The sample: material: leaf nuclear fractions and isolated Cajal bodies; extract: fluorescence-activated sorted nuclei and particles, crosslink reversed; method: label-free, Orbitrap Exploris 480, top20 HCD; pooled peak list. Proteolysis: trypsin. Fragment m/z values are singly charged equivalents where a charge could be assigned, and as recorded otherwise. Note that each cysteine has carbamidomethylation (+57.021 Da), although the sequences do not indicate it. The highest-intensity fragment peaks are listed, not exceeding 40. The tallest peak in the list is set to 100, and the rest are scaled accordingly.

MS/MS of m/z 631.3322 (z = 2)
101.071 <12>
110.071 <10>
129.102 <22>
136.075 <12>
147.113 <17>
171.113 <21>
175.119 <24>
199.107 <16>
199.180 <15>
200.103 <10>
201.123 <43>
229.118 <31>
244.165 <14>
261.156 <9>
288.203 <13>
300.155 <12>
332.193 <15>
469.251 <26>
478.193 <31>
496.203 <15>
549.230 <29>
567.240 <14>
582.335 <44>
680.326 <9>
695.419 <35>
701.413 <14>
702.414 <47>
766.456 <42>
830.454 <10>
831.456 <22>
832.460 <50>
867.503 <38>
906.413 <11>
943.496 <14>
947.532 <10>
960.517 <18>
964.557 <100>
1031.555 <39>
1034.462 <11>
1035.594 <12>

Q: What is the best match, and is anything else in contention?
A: [-17.0265]-QDAPTAILHANK - 0.99

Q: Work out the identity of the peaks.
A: y1 147.113, y2 261.156, y3 332.193, y4 469.251, y5 582.335, y6 695.419, y7 766.456, y8 867.503, y9 964.557, y10 1035.594, b5 496.203, b6 567.240, b7 680.326, y1-H2O 129.102, y9-NH3 947.532, b5-H2O 478.193, b6-H2O 549.230, int PT-CO 171.113, int PT 199.107, imm(Q) 101.071, imm(H) 110.071

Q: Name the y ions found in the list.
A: y1, y2, y3, y4, y5, y6, y7, y8, y9 and y10.

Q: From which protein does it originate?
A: Cell division cycle 5-like protein (LOC104244587, A0A1U7YGI3, Nicotiana sylvestris), residues 271 to 282; number of other genes with the same peptide: 2.